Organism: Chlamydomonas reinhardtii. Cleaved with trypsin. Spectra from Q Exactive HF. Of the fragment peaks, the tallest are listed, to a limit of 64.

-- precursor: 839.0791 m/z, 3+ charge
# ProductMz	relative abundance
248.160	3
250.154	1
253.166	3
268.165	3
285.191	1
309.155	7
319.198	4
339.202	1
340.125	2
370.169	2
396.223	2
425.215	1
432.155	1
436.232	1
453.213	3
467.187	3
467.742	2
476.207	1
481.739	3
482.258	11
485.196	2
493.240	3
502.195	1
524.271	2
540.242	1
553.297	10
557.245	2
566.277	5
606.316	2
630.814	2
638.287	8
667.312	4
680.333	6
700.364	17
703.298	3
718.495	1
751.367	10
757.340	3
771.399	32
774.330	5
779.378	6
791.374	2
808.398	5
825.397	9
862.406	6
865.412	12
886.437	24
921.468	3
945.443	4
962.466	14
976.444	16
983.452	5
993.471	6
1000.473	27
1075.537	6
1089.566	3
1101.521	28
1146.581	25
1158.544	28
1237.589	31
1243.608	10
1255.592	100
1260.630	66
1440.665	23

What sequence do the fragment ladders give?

The precursor at m/z 839.0791, charge 3+, has a neutral mass of 2514.215 Da.

y ions in order from the C-terminus, measured from water plus a proton (19.018):
y2 248.160: +229.142 = tentatively K + T, order unknown
y3 319.198: +71.038 = A
y4 482.258: +163.060 = Y
y5 553.297: +71.039 = A
y6 700.364: +147.067 = F
y7 771.399: +71.035 = A
y8 886.437: +115.038 = possibly D
y9 1000.473: +114.036 = N
y10 1101.521: +101.048 = T
y11 1158.544: +57.023 = G
y12 1255.592: +97.048 = P
y14 1440.665: +185.073 = tentatively A + N, or G + Q, order unknown
Last y ion to MH+: 1074.56 = residues not identified by this step

b fragments, read from the N-terminus, starting with one proton (1.007):
b? 268.165: +267.158 = residues not identified by this step
b? 396.223: +128.058 = Q
b? 825.397: +429.174 = residues not identified by this step
b? 962.466: +137.069 = H
b? 1075.537: +113.071 = L/I
b? 1146.581: +71.044 = A
b? 1260.630: +114.049 = N

These steps get as far as [gap 267.158]Q[gap 429.174]HLANPGTN[gap 115.038]AFAYA[gap 229.142], leaving the gaps open. Any L could be I.

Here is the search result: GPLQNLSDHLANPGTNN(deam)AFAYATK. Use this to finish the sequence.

267.158 = GPL (calculated 267.158)
429.174 = NLSD (calculated 429.186)
115.038 = N(deam) (calculated 115.027)
229.142 = TK (calculated 229.143)
Peptide mass: 2514.214 Da (calculated).

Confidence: 0.95
Annotated peaks:
248.160 → y2
250.154 → b3-18
268.165 → b3
319.198 → y3
339.202 → internal PLQ
340.125 → internal SDH
370.169 → internal NPGT
396.223 → b4
436.232 → internal HLAN
453.213 → internal AFAY
481.739 → b9^2+
482.258 → y4
485.196 → internal PGTNN(deam)
493.240 → b5-17
553.297 → y5
606.316 → b6-17
630.814 → b12^2+
700.364 → y6
771.399 → y7
825.397 → b8
886.437 → y8
945.443 → b9-17
962.466 → b9
983.452 → y9-17
1000.473 → y9
1075.537 → b10
1101.521 → y10
1146.581 → b11
1158.544 → y11
1237.589 → y12-18
1243.608 → b12-17
1255.592 → y12
1260.630 → b12
1440.665 → y14